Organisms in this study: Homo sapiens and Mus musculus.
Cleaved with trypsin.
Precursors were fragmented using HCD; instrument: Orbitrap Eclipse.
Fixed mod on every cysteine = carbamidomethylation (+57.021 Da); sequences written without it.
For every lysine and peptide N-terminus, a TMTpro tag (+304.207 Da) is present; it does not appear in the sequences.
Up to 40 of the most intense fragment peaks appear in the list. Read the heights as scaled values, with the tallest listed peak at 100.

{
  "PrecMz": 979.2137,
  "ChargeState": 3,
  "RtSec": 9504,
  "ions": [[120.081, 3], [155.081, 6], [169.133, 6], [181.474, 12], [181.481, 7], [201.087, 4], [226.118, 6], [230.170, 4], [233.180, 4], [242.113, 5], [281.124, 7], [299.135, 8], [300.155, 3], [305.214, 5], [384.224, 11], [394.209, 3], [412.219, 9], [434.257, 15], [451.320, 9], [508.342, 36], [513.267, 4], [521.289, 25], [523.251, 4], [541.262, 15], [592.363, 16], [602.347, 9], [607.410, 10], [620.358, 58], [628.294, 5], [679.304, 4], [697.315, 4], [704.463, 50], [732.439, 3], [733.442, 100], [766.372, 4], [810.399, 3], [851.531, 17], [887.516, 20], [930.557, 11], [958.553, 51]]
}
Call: ESVLPGAPGSGLESSLAEVFPVGK
Est. probability: 0.90
Lower-ranked matches: nothing close
PTMs: only the fixed ones | Elemental formula: C120[13C]14H217N27[15N]4O41 | Calculated monoisotopic mass: 2934.6199 Da | Intensity explained: 85% | Bonds covered: 11 of 23 | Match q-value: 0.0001 | Protein match: Fructose-2,6-bisphosphatase TIGAR (Tigar, Q8BZA9) | Organism: Mus musculus | Observed mass: 2934.619 Da | Residues whose order the peaks leave open: P5-G6, P8-V19
Peak annotations: 120.081 [immonium F] | 155.081 [internal PG] | 201.087 [internal AE] | 226.118 [internal PGA] | 242.113 [internal PGS] | 299.135 [internal PGSG] | 300.155 [internal GLE] | 305.214 [cleaved tag] | 412.219 [internal PGSGL] | 434.257 [b1] | 451.320 [y1] | 508.342 [y2] | 521.289 [b2] | 541.262 [internal PGSGLE] | 592.363 [a3] | 602.347 [b3-H2O] | 607.410 [y3] | 620.358 [b3] | 704.463 [y4] | 733.442 [b4] | 851.531 [y5] | 887.516 [b6] | 930.557 [a7] | 958.553 [b7]